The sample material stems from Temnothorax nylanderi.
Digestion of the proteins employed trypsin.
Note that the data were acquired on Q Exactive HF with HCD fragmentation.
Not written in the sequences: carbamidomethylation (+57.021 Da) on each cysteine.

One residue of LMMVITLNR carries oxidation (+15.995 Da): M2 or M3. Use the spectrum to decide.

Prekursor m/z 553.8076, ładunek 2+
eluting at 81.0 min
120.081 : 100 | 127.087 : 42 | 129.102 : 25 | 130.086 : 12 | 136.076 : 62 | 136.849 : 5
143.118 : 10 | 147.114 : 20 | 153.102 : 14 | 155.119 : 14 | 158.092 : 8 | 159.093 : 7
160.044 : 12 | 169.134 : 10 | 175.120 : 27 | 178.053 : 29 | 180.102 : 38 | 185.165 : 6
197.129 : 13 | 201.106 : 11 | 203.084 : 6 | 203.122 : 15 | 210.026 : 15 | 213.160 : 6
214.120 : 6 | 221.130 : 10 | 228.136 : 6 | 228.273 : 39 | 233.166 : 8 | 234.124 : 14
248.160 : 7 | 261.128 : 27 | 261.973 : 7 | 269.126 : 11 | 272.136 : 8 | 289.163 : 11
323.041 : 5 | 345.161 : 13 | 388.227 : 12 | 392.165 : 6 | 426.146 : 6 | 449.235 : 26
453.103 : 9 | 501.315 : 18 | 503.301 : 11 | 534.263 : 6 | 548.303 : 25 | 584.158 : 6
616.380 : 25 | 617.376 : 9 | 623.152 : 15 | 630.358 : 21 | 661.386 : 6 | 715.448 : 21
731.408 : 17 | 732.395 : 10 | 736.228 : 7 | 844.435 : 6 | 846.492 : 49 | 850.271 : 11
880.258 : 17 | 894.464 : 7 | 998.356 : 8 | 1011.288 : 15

It sits on M2: LM(ox)MVITLNR. Compatible with b2 at 261.128 and y7 at 846.492: M2. Not compatible: M3.

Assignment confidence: very high, 99%
Fragment assignments: 158.092 [y1-NH3] | 175.120 [y1] | 197.129 [b2-CH4SO] | 261.128 [b2] | 272.136 [y2-NH3] | 289.163 [y2] | 392.165 [b3] | 503.301 [y4] | 616.380 [y5] | 715.448 [y6] | 846.492 [y7]